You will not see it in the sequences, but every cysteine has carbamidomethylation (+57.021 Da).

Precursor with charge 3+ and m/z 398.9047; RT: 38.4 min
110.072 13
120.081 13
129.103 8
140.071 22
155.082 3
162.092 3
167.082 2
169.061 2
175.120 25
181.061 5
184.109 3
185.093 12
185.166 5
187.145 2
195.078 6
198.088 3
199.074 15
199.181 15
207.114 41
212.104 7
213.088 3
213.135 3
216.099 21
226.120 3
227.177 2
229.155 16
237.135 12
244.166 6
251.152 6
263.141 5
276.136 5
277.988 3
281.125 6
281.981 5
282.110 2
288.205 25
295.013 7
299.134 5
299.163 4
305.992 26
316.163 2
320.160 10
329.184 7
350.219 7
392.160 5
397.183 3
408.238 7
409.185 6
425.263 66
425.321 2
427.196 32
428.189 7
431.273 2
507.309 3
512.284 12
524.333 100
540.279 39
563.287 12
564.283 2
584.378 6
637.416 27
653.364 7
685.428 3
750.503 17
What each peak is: 175.120: y1 +R | 288.205: y2 +L | 425.263: y3 +H | 213.135: y3++ | 524.333: y4 +V | 637.416: y5 +I | 750.503: y6 +L | 408.238: y3-NH3 | 507.309: y4-NH3 | 431.273: y7-NH3++ | 212.104: b2-H2O | 213.088: b2-NH3 | 299.134: b3-H2O | 427.196: b4-H2O | 540.279: b5-H2O | 653.364: b6-H2O | 198.088: SQ-H2O internal | 199.181: LI-CO internal | 216.099: SQ internal | 227.177: LI internal | 237.135: VH internal | 251.152: HL internal | 329.184: SQL internal | 350.219: IVH internal | 110.072: immonium H
Top hit: QTSQLIVHLR (99%)
Elemental formula: C52H91N17O15
Calculated monoisotopic mass: 1193.6881 Da
Mass error: +3.5 ppm
Bond coverage: 6 of 9

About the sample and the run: The biological material was derived from Homo sapiens. The sample was digested using trypsin. Spectra were acquired by HCD fragmentation.